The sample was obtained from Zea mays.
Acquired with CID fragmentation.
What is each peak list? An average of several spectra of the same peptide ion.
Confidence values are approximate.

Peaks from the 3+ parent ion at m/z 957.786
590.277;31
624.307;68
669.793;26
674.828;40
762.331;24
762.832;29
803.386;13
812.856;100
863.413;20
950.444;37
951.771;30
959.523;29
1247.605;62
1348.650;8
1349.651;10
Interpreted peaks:
y5: 590.277
y8: 863.413
y9: 950.444
y12: 1247.605
y12++: 624.307
y13: 1348.650
y13++: 674.828
b14++: 669.793
b16++: 762.331
b17++: 812.856
precursor-H2O+++: 951.771
b16++ isotope: 762.832
y13 isotope: 1349.651
Assignment: SSGKPMAAADTSYAGQTPSLSSSVNQNSK, probability 60%; else something else, probability 40%